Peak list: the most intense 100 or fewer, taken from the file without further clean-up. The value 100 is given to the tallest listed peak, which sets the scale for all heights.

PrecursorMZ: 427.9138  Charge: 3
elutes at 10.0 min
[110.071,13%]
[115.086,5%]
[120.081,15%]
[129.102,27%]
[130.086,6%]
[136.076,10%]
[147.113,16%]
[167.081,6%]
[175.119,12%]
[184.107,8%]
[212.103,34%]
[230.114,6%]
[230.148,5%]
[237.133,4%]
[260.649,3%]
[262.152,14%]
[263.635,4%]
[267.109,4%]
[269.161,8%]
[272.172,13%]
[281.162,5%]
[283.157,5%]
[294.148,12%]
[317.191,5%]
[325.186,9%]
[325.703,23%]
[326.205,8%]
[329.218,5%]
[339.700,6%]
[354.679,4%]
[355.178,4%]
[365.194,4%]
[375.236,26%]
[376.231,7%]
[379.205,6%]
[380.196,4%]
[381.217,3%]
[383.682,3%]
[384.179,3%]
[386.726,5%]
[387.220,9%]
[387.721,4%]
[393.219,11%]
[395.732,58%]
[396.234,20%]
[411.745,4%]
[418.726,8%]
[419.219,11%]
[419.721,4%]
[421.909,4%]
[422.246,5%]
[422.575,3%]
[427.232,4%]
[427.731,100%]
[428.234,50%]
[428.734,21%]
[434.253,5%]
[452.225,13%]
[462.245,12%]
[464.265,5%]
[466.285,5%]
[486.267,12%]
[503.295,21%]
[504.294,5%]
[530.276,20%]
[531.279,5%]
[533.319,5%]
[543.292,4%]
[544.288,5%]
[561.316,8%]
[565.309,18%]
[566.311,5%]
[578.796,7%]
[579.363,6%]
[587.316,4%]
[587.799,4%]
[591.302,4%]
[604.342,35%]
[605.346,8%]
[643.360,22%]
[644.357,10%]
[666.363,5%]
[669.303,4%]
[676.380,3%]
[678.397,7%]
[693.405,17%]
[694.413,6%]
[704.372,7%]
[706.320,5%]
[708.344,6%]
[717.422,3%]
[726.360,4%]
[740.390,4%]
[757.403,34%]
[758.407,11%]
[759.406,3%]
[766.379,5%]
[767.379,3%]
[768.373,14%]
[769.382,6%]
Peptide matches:
1) GKHELITQLSR: secure
Mods: none | Calculated monoisotopic mass: 1280.7201 Da | Error: -0.4 ppm | Intensity explained: 21% | Bond coverage: 7 of 10 | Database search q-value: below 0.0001 | Measured neutral mass: 1280.720 Da | Order taken from the database: G1-E4
Ions assigned: immonium H at 110.071, y1+ at 175.119, y2+ at 262.152, b5++ at 283.157, b6++ at 339.700, y3+ at 375.236, internal-HEL at 380.196, b7-H2O++ at 381.217, precursor-H2O+++ at 421.909, precursor-H2O+++ iso1 at 422.246, b4+ at 452.225, y4-NH3+ at 486.267, y4+ at 503.295, y4+ iso1 at 504.294, b5+ at 565.309, b5+ iso1 at 566.311, y5-NH3+ at 587.316, y5+ at 604.342, y5+ iso1 at 605.346, b6+ at 678.397, y6+ at 717.422

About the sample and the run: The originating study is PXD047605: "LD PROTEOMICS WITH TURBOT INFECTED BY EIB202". The specimen is from Scophthalmus maximus. Experimental condition: material: liver lipid droplets; time: 48 hours post-injection; treatment: PBS injection (control). The digesting enzyme was trypsin. MS instrument: Q Exactive HF | fragmentation: HCD.